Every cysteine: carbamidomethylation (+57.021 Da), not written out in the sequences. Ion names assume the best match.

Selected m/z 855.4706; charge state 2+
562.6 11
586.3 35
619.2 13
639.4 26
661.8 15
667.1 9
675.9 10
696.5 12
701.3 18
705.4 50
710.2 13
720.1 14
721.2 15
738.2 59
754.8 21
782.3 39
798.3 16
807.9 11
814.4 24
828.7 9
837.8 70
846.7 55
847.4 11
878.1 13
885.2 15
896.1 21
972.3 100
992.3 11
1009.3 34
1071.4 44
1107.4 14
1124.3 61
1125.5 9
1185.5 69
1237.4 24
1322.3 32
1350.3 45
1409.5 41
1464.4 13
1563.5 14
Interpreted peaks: 586.3 y_5+, 701.3 y_6+ +D, 814.4 y_7+ +L, 885.2 y_8+ +A, 972.3 y_9+ +S, 1071.4 y_10+ +V, 1185.5 y_11+ +N, 1322.3 y_12+ +H, 661.8 y_12++, 1409.5 y_13+ +S, 705.4 y_13++, 754.8 y_14++ +V, 798.3 y_15++ +S, 738.2 b_7+, 896.1 b_9+ +SA, 1009.3 b_10+ +L, 1124.3 b_11+ +D, 562.6 b_11++, 1237.4 b_12+ +L, 619.2 b_12++, 1350.3 b_13+ +L, 675.9 b_13++, 1464.4 b_14+ +N, 1563.5 b_15+ +V, 782.3 b_15++, 720.1 b_7-H2O+, 721.2 b_7-NH3+, 878.1 b_9-H2O+, 992.3 b_10-NH3+, 1107.4 b_11-NH3+, 710.2 a_7+, 846.7 precursor-H2O++
Assignment: NSVSHNVSALDLLNVK
P(correct): 0.99
Lower-ranked matches: n/a
Molecular formula: C73H124N22O25
Mass error: +9.3 ppm
Matched intensity: 86%
Bonds covered: 15 of 15
Protein: Aldehyde-alcohol dehydrogenase (C8U37_1337, A0A2T5I843)
Protein positions: 437-452
Organism: Trichococcus patagoniensis
Observed mass: 1708.927 Da
Residues whose order the peaks leave open: none

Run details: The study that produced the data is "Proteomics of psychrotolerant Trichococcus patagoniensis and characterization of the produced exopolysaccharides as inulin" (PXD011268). Species: Trichococcus patagoniensis. The sample: strain: DSM 18806T; material: cells; treatment: growth at 0 °C; extract: French press lysate, in-gel tryptic digest; fraction: gel slice a. Protein cleavage by trypsin. The fragmentation method was CID, and the measurements were made on LTQ Orbitrap. Fragments were measured at unit resolution, so match them within 0.5 m/z.